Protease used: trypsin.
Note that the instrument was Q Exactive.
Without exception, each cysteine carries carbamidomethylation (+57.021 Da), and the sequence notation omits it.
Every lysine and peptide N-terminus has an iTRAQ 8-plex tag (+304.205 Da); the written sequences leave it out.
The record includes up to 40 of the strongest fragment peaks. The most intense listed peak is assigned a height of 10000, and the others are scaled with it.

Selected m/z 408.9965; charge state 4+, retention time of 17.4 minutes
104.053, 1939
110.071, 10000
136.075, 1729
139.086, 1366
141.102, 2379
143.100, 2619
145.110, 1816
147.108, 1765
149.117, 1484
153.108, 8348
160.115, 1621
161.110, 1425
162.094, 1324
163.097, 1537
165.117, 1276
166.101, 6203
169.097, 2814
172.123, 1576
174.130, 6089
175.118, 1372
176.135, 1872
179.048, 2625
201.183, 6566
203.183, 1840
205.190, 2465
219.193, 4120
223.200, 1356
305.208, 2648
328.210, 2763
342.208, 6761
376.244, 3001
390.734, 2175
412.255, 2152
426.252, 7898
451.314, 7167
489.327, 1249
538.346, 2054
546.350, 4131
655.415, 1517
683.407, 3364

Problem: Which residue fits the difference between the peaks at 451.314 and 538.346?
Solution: Here the gap is 87.032, a match for serine (S) with its residue mass of 87.032.

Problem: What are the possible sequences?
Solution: ALGHPAMLSK [almost certain, 99%]

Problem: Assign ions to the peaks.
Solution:
  104.053 imm(M)
  110.071 imm(H)
  305.208 whole tag
  342.208 b4^2
  376.244 b1
  390.734 b5^2
  426.252 b6^2
  451.314 y1
  489.327 b2
  538.346 y2
  546.350 b3
  655.415 a4
  683.407 b4

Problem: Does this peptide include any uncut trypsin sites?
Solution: No.

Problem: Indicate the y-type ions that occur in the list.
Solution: y1 and y2.